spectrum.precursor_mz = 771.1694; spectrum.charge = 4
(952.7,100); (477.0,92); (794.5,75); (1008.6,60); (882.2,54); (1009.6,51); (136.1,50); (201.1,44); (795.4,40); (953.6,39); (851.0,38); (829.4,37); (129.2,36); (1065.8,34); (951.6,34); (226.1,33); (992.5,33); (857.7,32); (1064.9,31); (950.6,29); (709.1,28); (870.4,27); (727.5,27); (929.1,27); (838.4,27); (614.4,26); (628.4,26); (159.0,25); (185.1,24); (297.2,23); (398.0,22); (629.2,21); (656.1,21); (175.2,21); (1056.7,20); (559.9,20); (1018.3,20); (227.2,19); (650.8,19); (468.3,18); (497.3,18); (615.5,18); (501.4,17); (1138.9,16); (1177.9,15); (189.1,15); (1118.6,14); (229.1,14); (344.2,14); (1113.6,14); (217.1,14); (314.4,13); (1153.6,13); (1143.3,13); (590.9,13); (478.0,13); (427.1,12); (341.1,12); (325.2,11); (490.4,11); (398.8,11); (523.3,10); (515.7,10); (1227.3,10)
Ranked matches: {"DLDELSRYPEDKITPENLPQILLQLK selected as M+1": "90%"}
Modified residues: none
Elemental formula: C138H226N34O45
Intensity explained: 45%
Neutral mass: 3080.648 Da (M+1 peak)
Peaks accounted for:
- 501.4: y4+
- 614.4: y5+
- 727.5: y6+
- 952.7: y8+
- 477.0: y8++
- 1065.8: y9+
- 870.4: y22+++
- 229.1: b2+
- 344.2: b3+
- 829.4: b7+
- 992.5: b8+
- 838.4: b14++
- 951.6: b16++
- 1008.6: b17++
- 1064.9: b18++
- 1113.6: b19++
- 1177.9: b20++
- 129.2: y1-H2O+
- 201.1: a2+
- 136.1: immonium Y
- 953.6: y8+ isotope

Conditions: The biological source of the sample is Mus musculus. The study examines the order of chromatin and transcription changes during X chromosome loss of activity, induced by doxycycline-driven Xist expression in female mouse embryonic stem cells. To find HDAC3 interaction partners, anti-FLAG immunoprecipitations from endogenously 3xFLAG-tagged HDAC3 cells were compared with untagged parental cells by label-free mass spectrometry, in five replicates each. The sample: strain: TX1072 female embryonic stem cell line or derived clone; material: embryonic stem cell nuclear extract; extract: anti-FLAG immunoprecipitation, on-bead digest. Enzyme: trypsin. The fragmentation method was HCD, and the measurements were made on Orbitrap Fusion. Expect fragment mass errors of up to 0.5 m/z.